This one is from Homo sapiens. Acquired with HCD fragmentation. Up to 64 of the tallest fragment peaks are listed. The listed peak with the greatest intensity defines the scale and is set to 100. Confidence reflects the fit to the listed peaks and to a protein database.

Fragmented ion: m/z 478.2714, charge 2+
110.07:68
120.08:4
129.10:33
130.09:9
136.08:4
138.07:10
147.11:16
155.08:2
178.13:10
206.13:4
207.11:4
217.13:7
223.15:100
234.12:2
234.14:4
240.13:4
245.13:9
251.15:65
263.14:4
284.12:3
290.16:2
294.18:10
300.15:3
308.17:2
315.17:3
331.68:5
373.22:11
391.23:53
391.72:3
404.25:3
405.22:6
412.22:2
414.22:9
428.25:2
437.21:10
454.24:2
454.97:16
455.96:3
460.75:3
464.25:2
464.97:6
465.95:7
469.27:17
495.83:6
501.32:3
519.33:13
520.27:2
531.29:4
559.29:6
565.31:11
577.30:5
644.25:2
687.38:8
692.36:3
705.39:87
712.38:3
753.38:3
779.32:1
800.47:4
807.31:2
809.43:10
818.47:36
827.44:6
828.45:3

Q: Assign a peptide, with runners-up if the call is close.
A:
1) HIGEKPFK (confidence 98%)

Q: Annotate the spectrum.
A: 110.07 is imm H, 120.08 is imm F, 129.10 is y1-H2O+, 130.09 is y1-NH3+, 147.11 is y1+, 217.13 is internal PF-CO, 223.15 is a2+, 245.13 is internal PF, 251.15 is b2+, 290.16 is b3-H2O+, 294.18 is y2+, 300.15 is internal IGE, 308.17 is b3+, 315.17 is internal GEK, 331.68 is b6++, 373.22 is y3-H2O+, 391.23 is y3+, 405.22 is b7++, 412.22 is internal GEKP, 428.25 is internal IGEK, 437.21 is b4+, 469.27 is precursor-H2O++, 501.32 is y4-H2O+, 565.31 is b5+, 687.38 is y6-H2O+, 705.39 is y6+, 800.47 is y7-H2O+, 809.43 is b7+, 818.47 is y7+

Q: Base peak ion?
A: The peak at m/z 223.15 comes from a2+, that is, the first 2 residues (HI), charge 1+, minus CO.

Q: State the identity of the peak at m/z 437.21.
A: At m/z 437.21: b4+, corresponding to the first 4 residues (HIGE), charge 1+.